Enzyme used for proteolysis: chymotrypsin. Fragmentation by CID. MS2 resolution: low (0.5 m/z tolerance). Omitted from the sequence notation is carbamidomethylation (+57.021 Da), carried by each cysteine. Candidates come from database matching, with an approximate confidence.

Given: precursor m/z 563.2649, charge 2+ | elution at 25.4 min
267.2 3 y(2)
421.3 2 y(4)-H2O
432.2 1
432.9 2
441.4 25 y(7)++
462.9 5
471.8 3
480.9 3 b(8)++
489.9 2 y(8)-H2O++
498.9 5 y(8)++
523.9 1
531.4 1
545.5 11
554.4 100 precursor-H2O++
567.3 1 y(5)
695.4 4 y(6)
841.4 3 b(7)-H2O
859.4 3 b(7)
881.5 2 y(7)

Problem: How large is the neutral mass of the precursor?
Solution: M = (m/z − 1.00728) × 2 = 1124.515 Da.

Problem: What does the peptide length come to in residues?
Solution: Peptide length = 9 residues.

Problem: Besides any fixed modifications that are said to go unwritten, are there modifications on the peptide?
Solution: No, nothing to report.

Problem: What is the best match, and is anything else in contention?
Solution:
1. EDWKKGDTF | 99%

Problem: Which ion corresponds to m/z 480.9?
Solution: m/z 480.9 represents b(8)++, namely the first 8 residues (EDWKKGDT), charge 2+.

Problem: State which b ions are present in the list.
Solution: b7 and b8.

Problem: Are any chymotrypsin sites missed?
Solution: 1, on the C-terminal side of W3.

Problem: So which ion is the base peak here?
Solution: The annotation at m/z 554.4 is precursor-H2O++, which stands for the whole peptide after loss of water.